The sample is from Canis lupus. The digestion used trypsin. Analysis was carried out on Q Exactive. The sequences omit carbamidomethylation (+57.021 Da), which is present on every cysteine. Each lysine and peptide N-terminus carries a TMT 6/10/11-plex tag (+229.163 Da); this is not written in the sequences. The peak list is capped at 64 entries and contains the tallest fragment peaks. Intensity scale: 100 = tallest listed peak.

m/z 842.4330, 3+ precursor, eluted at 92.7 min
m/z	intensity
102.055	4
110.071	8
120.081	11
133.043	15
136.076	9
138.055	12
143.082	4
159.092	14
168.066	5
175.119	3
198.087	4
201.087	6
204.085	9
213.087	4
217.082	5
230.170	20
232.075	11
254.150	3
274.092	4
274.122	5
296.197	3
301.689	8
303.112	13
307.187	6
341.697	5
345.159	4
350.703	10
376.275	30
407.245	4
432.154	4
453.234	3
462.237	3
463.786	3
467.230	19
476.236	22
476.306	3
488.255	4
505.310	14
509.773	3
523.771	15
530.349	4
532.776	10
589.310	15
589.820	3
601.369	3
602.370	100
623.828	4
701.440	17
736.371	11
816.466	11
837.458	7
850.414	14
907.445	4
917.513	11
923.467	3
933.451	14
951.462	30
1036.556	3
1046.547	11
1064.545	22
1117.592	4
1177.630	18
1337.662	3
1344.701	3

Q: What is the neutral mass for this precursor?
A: 2524.277 Da, obtained as 3 × (m/z − 1.00728).

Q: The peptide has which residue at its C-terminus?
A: It is lysine (K).

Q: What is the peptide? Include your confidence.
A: EETFNTLLCAAETDVPEK
Confidence: very high
Close rivals: none close

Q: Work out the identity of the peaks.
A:
102.06,immonium E
120.08,immonium F
133.04,immonium C(cam)
143.08,int AA
201.09,int AE
217.08,int TD
230.17,intact tag
232.08,int CA
274.12,int LC
301.69,y3 2+
303.11,int CAA
345.16,int LCA
376.28,y1
432.15,int CAAE
488.26,b2
602.37,y3
701.44,y4
736.37,b4
816.47,y5
850.41,b5
917.51,y6
923.47,a6
933.45,b6-H2O
951.46,b6
1036.56,a7
1046.55,y7
1064.55,b7
1117.59,y8
1177.63,b8
1337.66,b9

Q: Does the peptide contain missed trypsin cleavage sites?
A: No site was missed.

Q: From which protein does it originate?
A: Pregnancy zone protein-like (LOC611458, A0A8P0NTM6), residues 916 to 933.

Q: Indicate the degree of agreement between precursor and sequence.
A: Referenced to the computed m/z of 842.4330, the error is 0.0 ppm.